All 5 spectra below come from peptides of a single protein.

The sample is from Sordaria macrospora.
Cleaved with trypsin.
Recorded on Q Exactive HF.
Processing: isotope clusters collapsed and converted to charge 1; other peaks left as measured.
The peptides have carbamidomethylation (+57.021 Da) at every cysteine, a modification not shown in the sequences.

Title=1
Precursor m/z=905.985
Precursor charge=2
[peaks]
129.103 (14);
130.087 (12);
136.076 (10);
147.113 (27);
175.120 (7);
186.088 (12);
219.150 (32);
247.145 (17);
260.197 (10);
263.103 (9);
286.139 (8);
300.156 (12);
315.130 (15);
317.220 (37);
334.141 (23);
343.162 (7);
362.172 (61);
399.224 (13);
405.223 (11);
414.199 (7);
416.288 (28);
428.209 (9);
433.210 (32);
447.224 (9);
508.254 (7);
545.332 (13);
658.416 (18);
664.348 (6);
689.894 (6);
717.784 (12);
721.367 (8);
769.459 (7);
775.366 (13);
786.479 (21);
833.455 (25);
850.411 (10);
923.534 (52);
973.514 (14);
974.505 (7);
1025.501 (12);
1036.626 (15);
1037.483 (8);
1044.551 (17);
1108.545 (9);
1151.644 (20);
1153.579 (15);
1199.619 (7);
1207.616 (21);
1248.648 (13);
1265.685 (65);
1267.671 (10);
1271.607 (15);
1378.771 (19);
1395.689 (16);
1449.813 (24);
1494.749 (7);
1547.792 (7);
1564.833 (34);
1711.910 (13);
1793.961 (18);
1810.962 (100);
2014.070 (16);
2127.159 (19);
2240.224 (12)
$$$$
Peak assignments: 1265.685 is y_11, 362.172 is b_3, 923.534 is y_8, 317.220 is y_3, 1564.833 is y_14, 433.210 is b_4, 219.150 is a_2, 416.288 is y_4, 147.113 is y_1, 1449.813 is y_13, 334.141 is internal FDA, 786.479 is y_7, 1151.644 is y_10, 1378.771 is y_12, 658.416 is y_6, 247.145 is b_2, 1395.689 is b_12, 1036.626 is y_9, 1153.579 is b_10, 129.103 is y_1-H2O, 399.224 is internal LEVG, 1711.910 is y_15, 1248.648 is b_11-H2O, 775.366 is b_7, 545.332 is y_5, 130.087 is y_1-NH3, 1025.501 is b_9, 300.156 is internal DAL, 260.197 is y_2, 263.103 is internal FD, 447.224 is internal FDAL, 286.139 is internal EVG, 508.254 is internal HQLE, 414.199 is internal DALN, 343.162 is internal LND, 1494.749 is b_13, 689.894 is y_12++
Candidate: VFDALNDIHQLEVGIK
Reliability: 99%

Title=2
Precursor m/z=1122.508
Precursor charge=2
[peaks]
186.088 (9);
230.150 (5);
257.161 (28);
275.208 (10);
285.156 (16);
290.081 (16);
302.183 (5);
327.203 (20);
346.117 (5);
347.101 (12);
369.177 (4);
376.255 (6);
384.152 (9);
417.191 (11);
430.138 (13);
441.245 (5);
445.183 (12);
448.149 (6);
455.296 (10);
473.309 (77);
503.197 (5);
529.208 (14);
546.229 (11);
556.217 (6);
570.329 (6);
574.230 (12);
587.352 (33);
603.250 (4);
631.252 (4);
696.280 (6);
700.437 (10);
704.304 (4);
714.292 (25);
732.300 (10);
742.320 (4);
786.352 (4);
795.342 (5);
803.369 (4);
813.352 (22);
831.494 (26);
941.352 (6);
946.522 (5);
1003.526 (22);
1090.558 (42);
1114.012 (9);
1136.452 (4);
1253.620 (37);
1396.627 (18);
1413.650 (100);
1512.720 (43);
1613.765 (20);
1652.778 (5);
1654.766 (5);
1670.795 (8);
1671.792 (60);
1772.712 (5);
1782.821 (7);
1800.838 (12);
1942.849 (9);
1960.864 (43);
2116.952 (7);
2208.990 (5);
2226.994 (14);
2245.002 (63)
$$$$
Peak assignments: 1413.650 is y_12, 473.309 is y_4, 1512.720 is y_13, 1090.558 is y_10, 1253.620 is y_11, 587.352 is y_5, 257.161 is a_4, 714.292 is b_8-H2O, 1003.526 is y_9, 813.352 is b_9-H2O, 1613.765 is y_14, 327.203 is internal PTK, 1396.627 is y_12-NH3, 290.081 is internal CE, 285.156 is b_4, 445.183 is b_5, 347.101 is internal CEG, 574.230 is b_6, 417.191 is a_5, 455.296 is y_4-H2O, 700.437 is y_6, 275.208 is y_2, 732.300 is b_8, 1942.849 is y_17-NH3, 186.088 is b_3, 1670.795 is y_15, 1782.821 is y_16-NH3, 570.329 is y_5-NH3, 556.217 is b_6-H2O, 376.255 is y_3, 448.149 is internal CEGT, 1652.778 is y_15-H2O, 441.245 is internal NPTK, 230.150 is internal TK, 631.252 is b_7, 704.304 is a_8, 1136.452 is b_11-H2O
Candidate: AGGVCEGTVCYSGDMLNPTKK
Reliability: 99%

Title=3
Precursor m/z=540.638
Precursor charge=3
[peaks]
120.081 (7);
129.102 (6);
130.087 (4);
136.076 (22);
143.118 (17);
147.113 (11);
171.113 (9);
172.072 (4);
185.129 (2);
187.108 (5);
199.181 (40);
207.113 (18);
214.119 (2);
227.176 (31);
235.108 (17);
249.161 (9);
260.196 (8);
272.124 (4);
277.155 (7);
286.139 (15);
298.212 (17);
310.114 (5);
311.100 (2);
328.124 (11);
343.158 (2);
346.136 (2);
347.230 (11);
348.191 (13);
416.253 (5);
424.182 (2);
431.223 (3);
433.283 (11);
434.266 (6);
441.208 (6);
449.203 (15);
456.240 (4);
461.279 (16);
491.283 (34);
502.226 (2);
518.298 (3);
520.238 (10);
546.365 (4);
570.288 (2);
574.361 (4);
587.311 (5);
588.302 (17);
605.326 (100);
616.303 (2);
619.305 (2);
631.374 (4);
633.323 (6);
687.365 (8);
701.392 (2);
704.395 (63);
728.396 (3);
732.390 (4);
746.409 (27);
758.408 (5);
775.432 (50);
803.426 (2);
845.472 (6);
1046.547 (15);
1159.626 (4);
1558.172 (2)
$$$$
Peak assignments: 605.326 is y_6, 704.395 is y_7, 775.432 is y_8, 199.181 is a_2, 491.283 is y_5, 227.176 is b_2, 746.409 is b_7, 136.076 is immonium Y, 207.113 is internal AY-CO, 298.212 is b_3, 143.118 is internal LG-CO, 235.108 is internal AY, 588.302 is y_6-NH3, 461.279 is b_4, 1046.547 is y_11, 449.203 is internal YLGD, 286.139 is internal LGD, 348.191 is internal LAY, 347.230 is y_3, 147.113 is y_1, 433.283 is a_4, 249.161 is internal YL-CO, 171.113 is internal LG, 260.196 is y_2, 687.365 is y_7-NH3, 277.155 is internal YL, 129.102 is y_1-H2O, 845.472 is b_8, 434.266 is y_4, 416.253 is y_4-H2O, 587.311 is y_6-H2O, 758.408 is y_8-NH3, 272.124 is internal GDV, 172.072 is internal NG, 574.361 is b_5, 546.365 is a_5, 130.087 is y_1-NH3, 1159.626 is y_12, 631.374 is b_6, 728.396 is b_7-H2O, 214.119 is internal VN, 346.136 is internal NGSS, 185.129 is internal LA
Candidate: LLAYLGDVAVNGSSIK
Reliability: 99%

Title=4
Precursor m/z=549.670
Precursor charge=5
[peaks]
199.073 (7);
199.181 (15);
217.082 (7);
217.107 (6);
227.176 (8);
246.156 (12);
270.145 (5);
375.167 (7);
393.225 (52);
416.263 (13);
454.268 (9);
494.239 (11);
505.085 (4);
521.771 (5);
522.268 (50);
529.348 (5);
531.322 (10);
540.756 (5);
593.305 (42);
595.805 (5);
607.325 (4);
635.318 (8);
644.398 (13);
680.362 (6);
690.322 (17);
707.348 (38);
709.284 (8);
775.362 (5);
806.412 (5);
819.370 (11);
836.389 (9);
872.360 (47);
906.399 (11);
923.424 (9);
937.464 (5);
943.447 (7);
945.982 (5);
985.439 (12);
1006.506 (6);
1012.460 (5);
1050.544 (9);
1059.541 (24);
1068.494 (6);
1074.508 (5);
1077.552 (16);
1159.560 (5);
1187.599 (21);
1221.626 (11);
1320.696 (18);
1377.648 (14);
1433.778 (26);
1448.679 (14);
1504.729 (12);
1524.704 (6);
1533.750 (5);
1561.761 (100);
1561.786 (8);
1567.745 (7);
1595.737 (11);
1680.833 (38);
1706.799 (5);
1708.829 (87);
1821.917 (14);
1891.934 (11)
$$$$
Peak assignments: 1561.761 is b_15, 1708.829 is b_16, 393.225 is y_3, 522.268 is y_4, 593.305 is y_5, 707.348 is y_6, 1680.833 is a_16, 1187.599 is b_11, 690.322 is y_6-NH3, 1821.917 is b_17, 1504.729 is b_14, 246.156 is y_2, 819.370 is y_7-NH3, 906.399 is y_8-NH3, 1891.934 is b_18-NH3, 923.424 is y_8, 836.389 is y_7, 1050.544 is b_10, 635.318 is internal PGYGFL, 217.082 is internal SE, 375.167 is internal PGYG, 199.073 is internal SE-H2O, 937.464 is b_9, 806.412 is b_8, 607.325 is b_6
Candidate: IAVEHGAQMIHPGYGFLSENAEFAR
Reliability: 99%

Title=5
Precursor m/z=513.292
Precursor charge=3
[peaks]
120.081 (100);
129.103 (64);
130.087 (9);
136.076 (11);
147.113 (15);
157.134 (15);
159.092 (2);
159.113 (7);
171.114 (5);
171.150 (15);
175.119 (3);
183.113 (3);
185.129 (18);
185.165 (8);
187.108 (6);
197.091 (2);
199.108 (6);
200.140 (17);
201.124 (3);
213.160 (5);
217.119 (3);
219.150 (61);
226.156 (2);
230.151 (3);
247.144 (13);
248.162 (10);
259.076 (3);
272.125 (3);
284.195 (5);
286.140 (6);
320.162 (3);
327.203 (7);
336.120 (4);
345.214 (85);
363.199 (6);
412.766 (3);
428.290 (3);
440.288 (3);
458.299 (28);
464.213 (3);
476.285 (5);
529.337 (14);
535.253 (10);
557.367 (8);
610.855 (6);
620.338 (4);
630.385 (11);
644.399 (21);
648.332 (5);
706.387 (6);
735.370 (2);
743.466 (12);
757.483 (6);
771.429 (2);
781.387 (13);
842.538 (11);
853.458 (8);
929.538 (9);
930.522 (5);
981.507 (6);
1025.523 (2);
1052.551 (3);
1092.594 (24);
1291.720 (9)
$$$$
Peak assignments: 120.081 is immonium F, 345.214 is y_3, 129.103 is y_1-H2O, 219.150 is a_2, 458.299 is y_4, 1092.594 is y_10, 644.399 is y_6, 200.140 is internal AK, 147.113 is y_1, 247.144 is b_2, 781.387 is b_7, 136.076 is immonium Y, 248.162 is y_2, 1291.720 is y_12, 130.087 is y_1-NH3, 929.538 is y_9, 557.367 is y_5, 185.165 is internal VL-CO, 327.203 is y_3-H2O, 159.113 is internal SV-CO, 981.507 is b_9, 187.108 is internal SV, 286.140 is internal GDL, 199.108 is internal PT, 757.483 is y_7, 610.855 is y_11++, 171.114 is internal VA, 213.160 is internal VL, 336.120 is internal YGD, 201.124 is internal LS, 464.213 is internal KYGD, 440.288 is y_4-H2O, 230.151 is y_2-H2O, 183.113 is internal LS-H2O
Candidate: FVAKYGDLSVLPTK
Reliability: 99%

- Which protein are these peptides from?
  Pyruvate carboxylase (SMACR_05967, A0A8S8ZUM7).

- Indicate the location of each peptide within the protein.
  IAVEHGAQMIHPGYGFLSENAEFAR (92-116), LLAYLGDVAVNGSSIK (464-479), VFDALNDIHQLEVGIK (649-664), AGGVCEGTVCYSGDMLNPTKK (669-689), FVAKYGDLSVLPTK (992-1005).

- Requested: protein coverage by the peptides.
  The protein has 1153 residues and they cover 92 of them (8%).